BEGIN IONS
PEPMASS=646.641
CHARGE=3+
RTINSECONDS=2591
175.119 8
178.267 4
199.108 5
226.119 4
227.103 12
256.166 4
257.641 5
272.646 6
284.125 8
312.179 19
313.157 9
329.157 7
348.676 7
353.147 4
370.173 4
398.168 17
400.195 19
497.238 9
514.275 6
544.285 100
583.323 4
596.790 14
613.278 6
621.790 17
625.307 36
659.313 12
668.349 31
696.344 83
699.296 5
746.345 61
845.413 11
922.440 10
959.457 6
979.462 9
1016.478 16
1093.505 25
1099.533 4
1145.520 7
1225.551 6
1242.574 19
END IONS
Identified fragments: [(175.119, "y1 +R"), (544.285, "y5"), (272.646, "y5²⁺"), (659.313, "y6 +D"), (746.345, "y7 +S"), (845.413, "y8 +V"), (959.457, "y9 +N"), (1016.478, "y10 +G"), (1145.520, "y11 +E"), (1242.574, "y12 +P"), (621.790, "y12²⁺"), (329.157, "b3 +RGD"), (400.195, "b4 +A"), (625.307, "b6 +PQ"), (313.157, "b6²⁺"), (696.344, "b7 +A"), (348.676, "b7²⁺"), (922.440, "b9 +PE"), (979.462, "b10 +G"), (1093.505, "b11 +N"), (596.790, "b12²⁺ +V"), (1225.551, "y12-NH3"), (613.278, "y12-NH3²⁺"), (668.349, "a7"), (199.108, "int(PE-CO)"), (226.119, "int(PQ)"), (227.103, "int(PE)"), (284.125, "int(DAP)"), (370.173, "int(PSNA)"), (398.168, "int(PEGN)"), (497.238, "int(PEGNV)")]
Possible peptides:
1. RGDAPQAPEGNVSDPSNAR | 99%
Chemical formula: C77H124N28O31
Explained intensity: 91%
Protein: Hypothetical conserved protein (RHE_CH02340, Q2K7R6)
Position in protein: 35-53
Organism: Rhizobium etli

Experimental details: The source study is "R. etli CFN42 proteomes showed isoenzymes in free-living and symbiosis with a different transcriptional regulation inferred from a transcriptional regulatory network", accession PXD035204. The sample derives from Rhizobium etli CFN 42. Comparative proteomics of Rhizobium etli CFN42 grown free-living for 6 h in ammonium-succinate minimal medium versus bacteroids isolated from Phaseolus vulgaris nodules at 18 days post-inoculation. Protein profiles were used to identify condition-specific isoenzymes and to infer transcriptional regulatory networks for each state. Protein digestion was performed with trypsin. Fragment spectra were generated by HCD and measured on LTQ.